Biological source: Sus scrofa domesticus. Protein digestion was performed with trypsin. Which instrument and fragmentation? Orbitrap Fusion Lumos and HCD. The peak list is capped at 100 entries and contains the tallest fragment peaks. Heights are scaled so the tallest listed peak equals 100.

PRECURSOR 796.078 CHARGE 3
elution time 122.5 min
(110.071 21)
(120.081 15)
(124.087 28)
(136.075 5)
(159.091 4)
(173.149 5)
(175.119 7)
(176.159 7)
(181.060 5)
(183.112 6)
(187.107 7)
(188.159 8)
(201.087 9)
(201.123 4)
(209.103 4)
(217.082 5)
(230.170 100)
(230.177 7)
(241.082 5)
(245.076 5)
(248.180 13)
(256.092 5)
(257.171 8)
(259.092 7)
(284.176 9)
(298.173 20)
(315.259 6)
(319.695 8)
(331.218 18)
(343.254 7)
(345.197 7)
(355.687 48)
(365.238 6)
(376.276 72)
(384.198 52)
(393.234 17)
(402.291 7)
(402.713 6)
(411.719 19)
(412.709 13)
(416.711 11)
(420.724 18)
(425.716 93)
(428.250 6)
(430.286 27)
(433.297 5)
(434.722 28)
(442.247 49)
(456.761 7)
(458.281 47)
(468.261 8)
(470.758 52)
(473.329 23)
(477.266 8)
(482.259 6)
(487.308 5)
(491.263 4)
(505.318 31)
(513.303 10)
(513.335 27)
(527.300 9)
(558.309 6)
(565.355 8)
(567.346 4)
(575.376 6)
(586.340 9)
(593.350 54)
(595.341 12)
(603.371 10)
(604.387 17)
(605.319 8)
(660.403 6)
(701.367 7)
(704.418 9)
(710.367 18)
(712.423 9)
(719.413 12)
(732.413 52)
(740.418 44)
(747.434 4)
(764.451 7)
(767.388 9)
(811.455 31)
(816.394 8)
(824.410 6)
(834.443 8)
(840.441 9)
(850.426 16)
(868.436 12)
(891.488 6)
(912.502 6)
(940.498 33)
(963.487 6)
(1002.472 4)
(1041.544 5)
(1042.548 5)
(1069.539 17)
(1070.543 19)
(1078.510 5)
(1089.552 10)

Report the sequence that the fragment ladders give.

Neutral mass 2385.212 Da (precursor m/z 796.078, 3+).

Here is the y series, read from the C-terminus and starting from water plus a proton (19.018):
y1 376.276: +357.258 = K(+229.16)
y2 505.318: +129.042 = E
y3 604.387: +99.069 = V
y4 719.413: +115.026 = D
y5 834.443: +115.030 = D
y6 963.487: +129.044 = E
y7 1078.510: +115.023 = D
From the end of the y ladder to the whole peptide (MH+): 1307.71 = a gap (residues unknown)

The b-ion series, read from the N-terminus, with a start of 1.007 (one proton):
b1 343.254: +342.247 = L/I with the terminal +229.16
b2 458.281: +115.027 = D
b3 595.341: +137.060 = H
b4 710.367: +115.026 = D
b5 767.388: +57.021 = G
b6 868.436: +101.048 = T

Between the cleavages of b 868.436 and y 1078.510, by the precursor mass: 440.28 = a gap (residues unknown)

Putting the steps together: [+229.1629]-LDHDGT[440.28]DEDDVEK[+229.1629]. This is not a full sequence. L is written for L/I.

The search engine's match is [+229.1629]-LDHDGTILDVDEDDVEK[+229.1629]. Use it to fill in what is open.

440.28 = ILDV (calculated 440.263)
Total: 2385.195 Da calculated, 2385.212 Da from the precursor.

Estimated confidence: fairly confident, 90%
Fragment assignments: y1 376.276; y2 505.318; y3 604.387; y4 719.413; y5 834.443; y6 963.487; y7 1078.510; b1 343.254; b2 458.281; b3 595.341; b3 2+ 298.173; b4 710.367; b4 2+ 355.687; b5 767.388; b5 2+ 384.198; b6 868.436; b6 2+ 434.722; b7 2+ 491.263; b9 2+ 605.319; y2-H2O 487.308; b6-H2O 850.426; b6-H2O 2+ 425.716; b7-H2O 2+ 482.259; a1 315.259; a2 430.286; a3 567.346; a6 840.441; immonium H 110.071; whole tag 230.170